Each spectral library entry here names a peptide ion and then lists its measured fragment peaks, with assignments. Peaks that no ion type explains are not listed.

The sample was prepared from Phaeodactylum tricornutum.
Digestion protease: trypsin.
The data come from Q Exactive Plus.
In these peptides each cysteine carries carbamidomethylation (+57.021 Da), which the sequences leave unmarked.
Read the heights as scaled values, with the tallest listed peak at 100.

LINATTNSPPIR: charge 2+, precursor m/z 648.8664
• {158.092, 18} "y_1-NH3"
• {175.118, 19} "y_1"
• {185.092, 4} "internal SP"
• {186.087, 20} "internal NA"
• {188.102, 4} "internal TN-CO"
• {198.086, 4} "internal TN-H2O"
• {199.180, 100} "a_2"
• {216.097, 49} "internal TN"
• {227.175, 35} "b_2"
• {228.134, 10} "internal IN"
• {269.123, 12} "internal NAT-H2O"
• {287.134, 33} "internal NAT"
• {299.171, 6} "internal INA"
• {341.217, 22} "b_3"
• {385.254, 6} "y_3"
• {412.257, 5} "b_4"
• {465.282, 13} "y_4-NH3"
• {482.307, 41} "y_4"
• {569.338, 19} "y_5"
• {666.357, 5} "y_6-NH3"
• {683.381, 23} "y_6"
• {784.428, 44} "y_7"
• {885.475, 53} "y_8"
• {956.513, 30} "y_9"
• {1052.548, 6} "y_10-H2O"
• {1053.532, 11} "y_10-NH3"
• {1070.556, 72} "y_10"
Reliability: confident, 99%

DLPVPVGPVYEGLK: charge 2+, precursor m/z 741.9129
• {129.102, 15} "y_1-H2O"
• {130.086, 4} "y_1-NH3"
• {136.075, 12} "imm Y"
• {143.118, 15} "internal GL-CO"
• {147.112, 8} "y_1"
• {155.081, 2} "internal GP"
• {169.133, 100} "internal PV-CO"
• {171.112, 3} "internal GL"
• {183.149, 3} "internal LP-CO"
• {197.128, 45} "internal PV"
• {201.123, 33} "a_2"
• {211.143, 4} "internal LP"
• {229.118, 25} "b_2"
• {254.149, 10} "internal PVG"
• {298.174, 3} "a_3"
• {308.161, 3} "b_3-H2O"
• {317.217, 5} "y_3"
• {326.170, 42} "b_3"
• {350.134, 2} "internal YEG"
• {397.244, 3} "a_4"
• {425.239, 3} "b_4"
• {446.261, 6} "y_4"
• {450.271, 7} "internal PVPVG"
• {489.232, 2} "internal PVYE"
• {529.796, 24} "y_10²⁺"
• {546.252, 4} "internal PVYEG"
• {609.322, 10} "y_5"
• {613.333, 5} "internal PVGPVY"
• {805.442, 11} "y_7"
• {862.464, 43} "y_8"
• {961.531, 10} "y_9"
• {1058.585, 68} "y_10"
• {1157.654, 4} "y_11"
• {1254.697, 2} "y_12"
Reliability: confident, 99%

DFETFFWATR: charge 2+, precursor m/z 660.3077
• {102.055, 19} "imm E"
• {112.087, 5} "imm R-NH3"
• {120.080, 100} "imm F"
• {158.092, 4} "y_1-NH3"
• {159.091, 23} "imm W"
• {175.118, 36} "y_1"
• {235.106, 85} "a_2"
• {263.102, 24} "b_2"
• {347.200, 6} "y_3"
• {533.278, 14} "y_4"
• {680.347, 23} "y_5"
• {827.412, 18} "y_6"
• {928.461, 18} "y_7"
• {1057.492, 16} "y_8"
Reliability: confident, 99%

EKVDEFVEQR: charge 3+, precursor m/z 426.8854
• {101.071, 6} "imm Q"
• {102.055, 20} "a_1"
• {112.087, 5} "imm R-NH3"
• {120.080, 100} "imm F"
• {158.092, 8} "y_1-NH3"
• {175.118, 42} "y_1"
• {187.107, 3} "internal VD-CO"
• {215.102, 6} "internal VD"
• {240.133, 7} "b_2-H2O"
• {245.076, 5} "internal DE"
• {258.145, 2} "b_2"
• {286.150, 8} "y_2-NH3"
• {303.176, 29} "y_2"
• {339.201, 3} "b_3-H2O"
• {414.205, 11} "y_3-H2O"
• {432.219, 40} "y_3"
• {454.227, 5} "b_4-H2O"
• {531.287, 27} "y_4"
Reliability: fairly confident, 90%

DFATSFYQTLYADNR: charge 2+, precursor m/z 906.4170
• {136.075, 100} "imm Y"
• {175.118, 69} "y_1"
• {235.106, 84} "a_2"
• {263.101, 50} "b_2"
• {289.161, 69} "y_2"
• {638.288, 27} "y_5"
• {751.372, 12} "y_6"
• {852.423, 13} "y_7"
• {853.425, 13} "y_7 M+1"
• {963.464, 10} "y_8-NH3"
• {980.479, 13} "y_8"
• {1143.551, 11} "y_9"
• {1290.614, 10} "y_10"
Reliability: confident, 99%

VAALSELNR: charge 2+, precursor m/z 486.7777
• {72.081, 100} "imm V"
• {84.045, 4} "imm E-H2O"
• {86.097, 57} "imm L/I"
• {87.056, 3} "imm N"
• {102.055, 3} "imm E"
• {112.087, 3} "imm R-NH3"
• {115.086, 5} "internal AA-CO"
• {143.081, 4} "internal AA"
• {143.117, 53} "a_2"
• {157.133, 16} "internal AL-CO"
• {158.092, 3} "y_1-NH3"
• {171.112, 74} "b_2"
• {173.128, 3} "internal LS-CO"
• {175.118, 16} "y_1"
• {185.128, 7} "internal AL"
• {189.086, 2} "internal SE-CO"
• {201.123, 5} "internal LS"
• {217.081, 4} "internal SE"
• {228.133, 1} "internal LN"
• {242.149, 34} "b_3"
• {256.164, 2} "internal AAL"
• {272.134, 5} "y_2-NH3"
• {289.160, 4} "y_2"
• {312.152, 2} "internal LSE-H2O"
• {330.166, 2} "internal LSE"
• {385.219, 3} "y_3-NH3"
• {401.204, 2} "internal ALSE"
• {402.244, 13} "y_3"
• {531.287, 10} "y_4"
• {600.306, 2} "y_5-H2O"
• {601.293, 3} "y_5-NH3"
• {618.318, 58} "y_5"
• {713.390, 1} "y_6-H2O"
• {731.401, 23} "y_6"
• {784.430, 2} "y_7-H2O"
• {802.438, 40} "y_7"
• {873.474, 17} "y_8"
Reliability: confident, 99%